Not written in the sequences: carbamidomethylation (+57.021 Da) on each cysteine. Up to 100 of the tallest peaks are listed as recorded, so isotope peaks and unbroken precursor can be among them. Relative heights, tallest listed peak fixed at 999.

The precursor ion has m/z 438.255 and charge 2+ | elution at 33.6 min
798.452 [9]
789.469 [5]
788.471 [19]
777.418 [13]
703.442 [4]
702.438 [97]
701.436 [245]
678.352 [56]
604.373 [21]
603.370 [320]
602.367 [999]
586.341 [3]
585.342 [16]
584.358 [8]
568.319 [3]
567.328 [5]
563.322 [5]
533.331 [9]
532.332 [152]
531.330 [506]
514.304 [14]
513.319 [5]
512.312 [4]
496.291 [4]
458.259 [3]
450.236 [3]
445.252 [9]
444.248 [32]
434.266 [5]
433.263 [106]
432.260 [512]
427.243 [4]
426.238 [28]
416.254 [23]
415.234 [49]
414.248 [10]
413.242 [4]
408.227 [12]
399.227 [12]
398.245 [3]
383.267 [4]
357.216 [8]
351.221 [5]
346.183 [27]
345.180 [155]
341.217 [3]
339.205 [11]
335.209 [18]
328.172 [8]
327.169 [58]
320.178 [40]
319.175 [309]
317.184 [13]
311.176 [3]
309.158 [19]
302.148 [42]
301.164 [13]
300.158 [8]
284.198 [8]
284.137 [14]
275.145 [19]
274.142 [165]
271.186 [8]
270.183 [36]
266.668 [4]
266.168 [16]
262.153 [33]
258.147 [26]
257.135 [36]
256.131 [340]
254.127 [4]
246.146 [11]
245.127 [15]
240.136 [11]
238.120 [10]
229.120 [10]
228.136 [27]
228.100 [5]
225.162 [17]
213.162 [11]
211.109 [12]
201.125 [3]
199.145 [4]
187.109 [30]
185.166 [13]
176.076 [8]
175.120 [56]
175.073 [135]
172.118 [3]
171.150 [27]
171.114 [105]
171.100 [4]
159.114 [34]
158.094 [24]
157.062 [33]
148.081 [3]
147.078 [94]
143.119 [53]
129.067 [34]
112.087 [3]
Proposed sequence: SSVAVLGSR [0.99]
Formula: C36H66N12O13
Calculated mass: 874.4872 Da
Explained intensity: 93%
Bonds covered: 8 of 8
Protein: E3 ubiquitin-protein ligase TRIM69 (TRIM69, Q86WT6)
Location: 363-371
Observed mass: 874.495 Da
Order not fixed by the main ion series: none
Fragment assignments: imm. R-NH3 (112.087), int(VA-CO) (143.119), a(2) (147.078), a(2) 13C (148.081), b(2)-H2O (157.062), y(1)-NH3 (158.094), int(SV-CO) (159.114), int(VA) (171.114), int(VA) 13C (172.118), b(2) (175.073), y(1) (175.120), b(2) 13C (176.076), int(VL-CO) (185.166), int(SV) (187.109), int(VL) (213.162), int(SVA-H2O) (240.136), y(2)-NH3 (245.127), a(3) (246.146), b(3)-H2O (256.131), b(3)-H2O 13C (257.135), int(SVA) (258.147), y(2) (262.153), y(5)++ (266.168), y(5)++ 13C (266.668), int(VAV) (270.183), int(VAV) 13C (271.186), b(3) (274.142), b(3) 13C (275.145), int(AVL) (284.198), y(3)-H2O (301.164), y(3)-NH3 (302.148), a(4) (317.184), y(3) (319.175), y(3) 13C (320.178), b(4)-H2O (327.169), b(4)-H2O 13C (328.172), b(4) (345.180), b(4) 13C (346.183), y(7)++ (351.221), int(SVAV) (357.216), int(VAVL) (383.267), y(4)-H2O (414.248), y(4)-NH3 (415.234), a(5) (416.254), b(5)-H2O (426.238), b(5)-H2O 13C (427.243), y(4) (432.260), y(4) 13C (433.263), y(4) 13C2 (434.266), b(5) (444.248), b(5) 13C (445.252), y(5)-H2O (513.319), y(5)-NH3 (514.304), y(5) (531.330), y(5) 13C (532.332), y(5) 13C2 (533.331), y(6)-H2O (584.358), y(6)-NH3 (585.342), y(6)-NH3 13C (586.341), y(6) (602.367), y(6) 13C (603.370), y(6) 13C2 (604.373), y(7) (701.436), y(7) 13C (702.438), y(7) 13C2 (703.442), y(8) (788.471), y(8) 13C (789.469)

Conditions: This one is from Homo sapiens. Fragmentation used: HCD.